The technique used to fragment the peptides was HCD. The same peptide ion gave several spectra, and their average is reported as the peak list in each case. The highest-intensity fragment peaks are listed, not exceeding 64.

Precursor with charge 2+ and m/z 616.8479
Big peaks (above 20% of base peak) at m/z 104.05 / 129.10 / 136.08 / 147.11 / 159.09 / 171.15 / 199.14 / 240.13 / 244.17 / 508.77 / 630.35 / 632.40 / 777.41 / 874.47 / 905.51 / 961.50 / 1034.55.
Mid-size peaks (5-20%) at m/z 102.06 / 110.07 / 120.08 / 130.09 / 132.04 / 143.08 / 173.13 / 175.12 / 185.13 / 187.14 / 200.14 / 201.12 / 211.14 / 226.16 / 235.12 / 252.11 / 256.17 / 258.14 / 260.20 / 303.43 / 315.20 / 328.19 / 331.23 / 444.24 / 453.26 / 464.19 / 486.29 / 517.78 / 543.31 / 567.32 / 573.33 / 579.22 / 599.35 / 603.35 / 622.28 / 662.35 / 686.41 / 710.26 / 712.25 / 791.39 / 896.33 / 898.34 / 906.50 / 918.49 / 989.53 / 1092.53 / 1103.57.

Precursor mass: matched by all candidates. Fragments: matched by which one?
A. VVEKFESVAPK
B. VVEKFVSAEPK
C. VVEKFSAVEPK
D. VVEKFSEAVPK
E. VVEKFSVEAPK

It's E: VVEKFSVEAPK.

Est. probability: 99%
Marked peaks:
y1-H2O: 129.10
y2: 244.17
a2: 171.15
y7: 777.41
y9: 1034.55
b2: 199.14
internal EK-H2O: 240.13
y1: 147.11
y6: 630.35
y8: 905.51
y9-H2O(2+): 508.77
y10(2+): 567.32
y3: 315.20
immonium F: 120.08
y9(2+): 517.78
y2-H2O: 226.16
y1-NH3: 130.09
y8 M+1: 906.50
y8(2+): 453.26
internal EK: 258.14
y4: 444.24
b9: 989.53
y5: 543.31
b3: 328.19
immonium E: 102.06
b8: 918.49
b5: 603.35